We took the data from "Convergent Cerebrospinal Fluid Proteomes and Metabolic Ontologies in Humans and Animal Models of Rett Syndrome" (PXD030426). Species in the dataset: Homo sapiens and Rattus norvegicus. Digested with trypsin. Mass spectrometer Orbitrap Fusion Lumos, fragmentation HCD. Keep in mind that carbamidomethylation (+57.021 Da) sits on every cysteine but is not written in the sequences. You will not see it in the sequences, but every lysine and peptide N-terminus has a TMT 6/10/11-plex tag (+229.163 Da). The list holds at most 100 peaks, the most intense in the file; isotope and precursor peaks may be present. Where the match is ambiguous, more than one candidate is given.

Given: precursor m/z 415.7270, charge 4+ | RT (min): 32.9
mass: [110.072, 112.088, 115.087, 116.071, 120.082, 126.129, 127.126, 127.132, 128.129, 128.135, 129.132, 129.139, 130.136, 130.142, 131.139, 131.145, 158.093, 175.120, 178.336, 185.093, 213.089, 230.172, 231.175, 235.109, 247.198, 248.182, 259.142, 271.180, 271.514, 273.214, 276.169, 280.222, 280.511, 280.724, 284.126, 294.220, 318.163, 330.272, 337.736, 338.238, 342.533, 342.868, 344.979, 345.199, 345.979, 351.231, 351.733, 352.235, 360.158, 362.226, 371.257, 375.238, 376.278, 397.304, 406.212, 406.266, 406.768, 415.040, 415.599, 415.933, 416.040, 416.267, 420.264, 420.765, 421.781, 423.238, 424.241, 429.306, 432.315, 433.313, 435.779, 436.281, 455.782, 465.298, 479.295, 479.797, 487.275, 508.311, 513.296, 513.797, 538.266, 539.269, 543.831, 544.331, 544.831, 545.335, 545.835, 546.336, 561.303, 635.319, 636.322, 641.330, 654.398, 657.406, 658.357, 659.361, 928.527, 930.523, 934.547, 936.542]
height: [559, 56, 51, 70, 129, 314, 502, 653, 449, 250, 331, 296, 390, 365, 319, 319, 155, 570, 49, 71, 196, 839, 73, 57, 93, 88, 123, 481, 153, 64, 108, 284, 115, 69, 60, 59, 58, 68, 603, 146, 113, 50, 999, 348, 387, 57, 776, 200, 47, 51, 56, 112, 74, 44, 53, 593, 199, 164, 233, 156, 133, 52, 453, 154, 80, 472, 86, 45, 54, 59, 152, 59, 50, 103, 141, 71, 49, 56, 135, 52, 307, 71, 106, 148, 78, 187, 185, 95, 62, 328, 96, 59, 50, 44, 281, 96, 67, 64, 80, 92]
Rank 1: DKHADPDFTR
Probability correct: 99%
Molecular formula: C67[13C]8H116N18[15N]2O22; Theoretical neutral mass: 1658.8782 Da; Error: +0.4 ppm; Intensity explained: 58%; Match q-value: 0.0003; Species: Homo sapiens; Neutral mass: 1658.879 Da
Peak annotations: H immonium 110.072, R-NH3 immonium 112.088, F immonium 120.082, reporter ion 126.129, reporter ion 127.126, reporter ion 127.132, reporter ion 128.129, reporter ion 128.135, reporter ion 129.132, reporter ion 129.139, reporter ion 130.136, reporter ion 130.142, reporter ion 131.139, reporter ion 131.145, y1-NH3 158.093, y1 175.120, whole tag 230.172, whole tag 13C 231.175, y2-NH3 259.142, y2 276.169, b3+++ 280.511, internal ADP 284.126, y5++ 318.163, b5+++ 342.533, b5+++ 13C 342.868, b1 345.199, b2++ 351.733, b2++ 13C 352.235, internal PDF 360.158, y3-NH3 406.212, b3++ 420.264, b3++ 13C 420.765, y3 423.238, y3 13C 424.241, b4++ 455.782, b5++ 513.296, b5++ 13C 513.797, y4 538.266, y4 13C 539.269, y5 635.319, y5 13C 636.322, y9++ 658.357